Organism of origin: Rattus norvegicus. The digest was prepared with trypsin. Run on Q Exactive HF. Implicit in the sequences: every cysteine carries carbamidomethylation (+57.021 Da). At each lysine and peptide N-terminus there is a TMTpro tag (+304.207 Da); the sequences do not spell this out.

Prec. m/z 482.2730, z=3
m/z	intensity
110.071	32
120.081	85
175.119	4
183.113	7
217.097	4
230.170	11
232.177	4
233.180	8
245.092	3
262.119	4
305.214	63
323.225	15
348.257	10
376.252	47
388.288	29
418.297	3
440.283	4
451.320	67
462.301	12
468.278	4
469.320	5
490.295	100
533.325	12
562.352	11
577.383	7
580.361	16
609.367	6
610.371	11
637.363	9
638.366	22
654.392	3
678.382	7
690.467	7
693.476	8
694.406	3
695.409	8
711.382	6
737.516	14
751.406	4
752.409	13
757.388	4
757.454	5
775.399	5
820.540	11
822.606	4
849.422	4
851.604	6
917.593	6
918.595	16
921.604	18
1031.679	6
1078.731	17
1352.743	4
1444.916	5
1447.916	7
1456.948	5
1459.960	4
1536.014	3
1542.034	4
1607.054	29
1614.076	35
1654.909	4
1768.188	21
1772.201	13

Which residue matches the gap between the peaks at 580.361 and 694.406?
A gap of 114.045 fits asparagine (N), residue mass 114.043.

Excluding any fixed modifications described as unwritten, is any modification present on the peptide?
None.

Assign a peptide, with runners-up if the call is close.
ANFNNEK (prob. 0.99)

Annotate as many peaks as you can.
m/z 120.08: imm. F
m/z 262.12: internal-NF
m/z 305.21: cleaved tag
m/z 348.26: a1
m/z 376.25: b1
m/z 451.32: y1
m/z 462.30: a2
m/z 490.30: b2
m/z 562.35: y2-18
m/z 580.36: y2
m/z 609.37: a3
m/z 637.36: b3
m/z 694.41: y3
m/z 751.41: b4

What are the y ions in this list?
y1, y2 and y3.